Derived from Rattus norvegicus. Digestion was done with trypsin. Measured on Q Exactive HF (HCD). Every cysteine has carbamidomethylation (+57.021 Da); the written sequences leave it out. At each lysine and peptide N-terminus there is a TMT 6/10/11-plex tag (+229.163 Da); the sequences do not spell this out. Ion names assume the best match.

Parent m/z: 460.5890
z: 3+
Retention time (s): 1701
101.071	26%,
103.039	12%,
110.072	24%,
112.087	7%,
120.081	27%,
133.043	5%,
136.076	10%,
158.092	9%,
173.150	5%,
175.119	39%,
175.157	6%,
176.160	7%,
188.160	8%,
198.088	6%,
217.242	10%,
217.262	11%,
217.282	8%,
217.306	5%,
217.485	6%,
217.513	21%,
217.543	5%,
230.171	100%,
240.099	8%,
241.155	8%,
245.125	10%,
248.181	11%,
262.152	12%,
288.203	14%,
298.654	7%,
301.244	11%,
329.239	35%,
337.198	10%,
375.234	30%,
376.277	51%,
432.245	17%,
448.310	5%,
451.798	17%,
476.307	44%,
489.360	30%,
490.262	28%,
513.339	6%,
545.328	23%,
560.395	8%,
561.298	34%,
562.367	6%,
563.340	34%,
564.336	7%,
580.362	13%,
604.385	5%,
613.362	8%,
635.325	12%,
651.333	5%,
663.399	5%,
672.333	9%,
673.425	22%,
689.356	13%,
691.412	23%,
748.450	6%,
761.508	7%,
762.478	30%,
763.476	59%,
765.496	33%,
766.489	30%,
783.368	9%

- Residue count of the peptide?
  10 residues in total.

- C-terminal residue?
  The residue is arginine (R).

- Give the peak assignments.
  {"Imm-Q": 101.071, "Imm-R-NH3": 112.087, "Imm-F": 120.081, "y1-NH3": 158.092, "y1": 175.119, "cleaved tag": 230.171, "y2-NH3": 245.125, "y2": 262.152, "a1": 301.244, "b1": 329.239, "y3": 375.234, "a2": 448.310, "b2": 476.307, "y4": 490.262, "b3-H2O": 545.328, "y5": 561.298, "b3": 563.340, "y6-NH3": 672.333, "y6": 689.356}

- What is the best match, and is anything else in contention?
  VFSQQADLSR
Posterior probability: 0.99
Competing matches: none